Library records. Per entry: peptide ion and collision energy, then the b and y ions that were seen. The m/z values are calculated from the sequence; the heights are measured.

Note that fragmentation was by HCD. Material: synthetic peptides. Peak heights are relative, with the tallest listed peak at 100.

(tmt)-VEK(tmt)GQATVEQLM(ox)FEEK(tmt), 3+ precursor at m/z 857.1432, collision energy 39
329.239 [16] "b1", 376.276 [59] "y1", 408.273 [8] "b3++", 436.784 [9] "b4++",
458.281 [16] "b2", 500.813 [48] "b5++", 505.318 [56] "y2", 536.332 [53] "b6++",
586.856 [100] "b7++", 634.361 [44] "y3", 636.390 [52] "b8++", 700.911 [97] "b9++",
764.940 [84] "b10++", 781.429 [52] "y4", 815.539 [6] "b3", 821.482 [17] "b11++",
872.561 [4] "b4", 895.000 [2] "b12++", 928.465 [6] "y5", 1000.619 [8] "b5",
1041.549 [2] "y6", 1071.656 [7] "b6", 1172.704 [7] "b7", 1271.772 [4] "b8",
1400.815 [6] "b9", 1528.874 [2] "b10"

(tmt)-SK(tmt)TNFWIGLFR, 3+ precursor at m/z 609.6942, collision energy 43
175.119 [99] "y1", 317.202 [14] "b1", 322.187 [13] "y2", 337.734 [9] "b2++",
388.258 [8] "b3++", 435.271 [5] "y3", 445.279 [85] "b4++", 492.293 [41] "y4",
518.813 [100] "b5++", 605.377 [35] "y5", 611.853 [65] "b6++", 668.395 [18] "b7++",
696.906 [42] "b8++", 753.448 [4] "b9++", 755.940 [4] "y10++", 791.456 [24] "y6",
826.982 [9] "b10++", 889.551 [6] "b4", 938.525 [12] "y7", 1036.619 [6] "b5",
1052.568 [9] "y8", 1153.615 [6] "y9"

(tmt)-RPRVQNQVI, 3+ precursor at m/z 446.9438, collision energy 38
132.102 [19] "y1", 193.639 [3] "b1++", 231.170 [5] "y2", 320.216 [4] "b3++",
369.750 [5] "b4++", 386.271 [6] "b1", 433.780 [9] "b5++", 490.801 [100] "b6++",
554.831 [94] "b7++", 604.365 [5] "b8++", 980.595 [1] "b6"

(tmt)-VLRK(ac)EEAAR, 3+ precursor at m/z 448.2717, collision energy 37
175.119 [100] "y1", 246.156 [28] "y2", 299.716 [7] "b3++", 317.193 [23] "y3",
329.239 [15] "b1", 442.323 [11] "b2", 446.236 [28] "y4", 449.290 [11] "b5++",
451.246 [3] "y7++", 507.788 [11] "y8++", 513.811 [36] "b6++", 549.329 [35] "b7++",
575.278 [23] "y5", 584.848 [22] "b8++", 598.424 [24] "b3", 745.384 [15] "y6"

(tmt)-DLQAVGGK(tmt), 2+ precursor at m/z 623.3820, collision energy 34
345.197 [82] "b1", 376.276 [14] "y1", 433.297 [21] "y2", 458.281 [46] "b2",
490.319 [100] "y3", 586.340 [74] "b3", 589.387 [54] "y4", 657.377 [72] "b4",
660.424 [58] "y5", 756.445 [45] "b5", 788.483 [29] "y6", 813.467 [11] "b6",
870.488 [5] "b7", 901.567 [25] "y7"

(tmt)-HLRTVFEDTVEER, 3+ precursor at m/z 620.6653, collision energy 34
175.119 [100] "y1", 184.118 [3] "b1++", 304.162 [59] "y2", 318.711 [13] "b3++",
367.229 [29] "b1", 369.235 [5] "b4++", 433.204 [11] "y3", 480.313 [9] "b2",
492.303 [9] "b6++", 532.273 [5] "y4", 556.824 [12] "b7++", 614.338 [73] "b8++",
633.320 [48] "y5", 664.862 [27] "b9++", 714.396 [13] "b10++", 748.347 [22] "y6",
778.917 [17] "b11++", 843.438 [12] "b12++", 877.390 [15] "y7", 1024.458 [27] "y8",
1123.527 [8] "y9", 1224.574 [9] "y10", 1227.668 [10] "b8", 1328.716 [5] "b9"

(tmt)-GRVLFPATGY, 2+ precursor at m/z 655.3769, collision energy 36
182.081 [58] "y1", 239.103 [48] "y2", 287.192 [1] "b1", 340.150 [23] "y3",
401.760 [49] "b5++", 411.187 [3] "y4", 443.293 [15] "b2", 450.287 [100] "b6++",
485.805 [93] "b7++", 508.240 [41] "y5", 536.329 [56] "b8++", 542.361 [10] "b3",
564.840 [47] "b9++", 802.514 [55] "b5", 899.566 [8] "b6", 970.604 [35] "b7",
1071.651 [7] "b8", 1128.673 [9] "b9"

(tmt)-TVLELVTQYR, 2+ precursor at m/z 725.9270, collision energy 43
175.119 [56] "y1", 331.218 [52] "b1", 338.182 [11] "y2", 430.286 [42] "b2",
466.241 [7] "y3", 543.370 [32] "b3", 567.289 [10] "y4", 666.357 [10] "y5",
672.413 [100] "b4", 779.441 [25] "y6", 785.497 [58] "b5", 884.565 [18] "b6",
908.484 [16] "y7", 985.613 [5] "b7", 1021.568 [21] "y8", 1120.636 [14] "y9"

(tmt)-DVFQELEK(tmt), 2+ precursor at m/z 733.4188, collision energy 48
345.197 [100] "b1", 376.276 [18] "y1", 444.266 [30] "b2", 505.318 [8] "y2",
591.334 [17] "b3", 618.402 [5] "y3", 719.393 [13] "b4", 747.445 [3] "y4",
848.435 [9] "b5", 961.519 [1] "b6", 1022.572 [1] "y6"

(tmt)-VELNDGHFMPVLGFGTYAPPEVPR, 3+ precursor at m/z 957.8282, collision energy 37
175.119 [5] "y1", 272.172 [7] "y2", 329.239 [4] "b1", 347.698 [1] "y6++",
371.240 [9] "y3", 458.281 [7] "b2", 497.761 [100] "b7++", 571.296 [44] "b8++",
597.336 [4] "y5", 636.816 [24] "b9++", 685.342 [2] "b10++", 685.408 [4] "b4",
694.388 [26] "y6", 734.876 [6] "b11++", 765.425 [9] "y7", 791.418 [3] "b12++",
800.435 [24] "b5", 819.929 [2] "b13++", 857.457 [61] "b6", 928.489 [8] "y8",
994.516 [15] "b7", 1029.536 [5] "y9", 1086.558 [16] "y10", 1141.584 [9] "b8",
1233.626 [7] "y11", 1272.624 [8] "b9", 1290.648 [25] "y12", 1403.732 [12] "y13",
1502.800 [3] "y14", 1581.830 [1] "b12", 1599.853 [22] "y15", 1730.893 [3] "y16"

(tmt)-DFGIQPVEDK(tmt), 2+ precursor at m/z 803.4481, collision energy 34
345.197 [40] "b1", 376.276 [82] "y1", 491.303 [22] "y2", 492.266 [17] "b2",
549.287 [40] "b3", 620.345 [20] "y3", 662.371 [52] "b4", 719.414 [6] "y4",
790.430 [88] "b5", 816.466 [100] "y5", 887.482 [4] "b6", 944.525 [16] "y6",
986.551 [9] "b7", 1057.609 [5] "y7", 1114.631 [14] "y8", 1115.593 [9] "b8",
1230.620 [24] "b9", 1261.699 [13] "y9"

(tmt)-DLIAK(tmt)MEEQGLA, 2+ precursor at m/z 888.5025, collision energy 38
260.160 [9] "y3", 345.197 [100] "b1", 458.281 [66] "b2", 571.365 [54] "b3",
630.375 [48] "b7++", 642.402 [35] "b4", 694.897 [61] "b8++", 758.926 [48] "b9++",
787.437 [60] "b10++", 843.979 [16] "b11++", 999.660 [7] "b5", 1134.603 [11] "y8",
1205.640 [12] "y9"

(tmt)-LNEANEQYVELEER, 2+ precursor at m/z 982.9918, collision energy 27
175.119 [100] "y1", 304.162 [100] "y2", 343.254 [67] "b1", 546.288 [67] "y4",
586.340 [67] "b3"

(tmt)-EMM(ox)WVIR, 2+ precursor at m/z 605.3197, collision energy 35
175.119 [100] "y1", 288.203 [8] "y2", 359.213 [30] "b1", 387.271 [6] "y3",
490.253 [22] "b2", 637.289 [22] "b3", 720.386 [1] "y5", 823.368 [19] "b4",
851.427 [3] "y6", 922.436 [11] "b5", 1035.521 [4] "b6"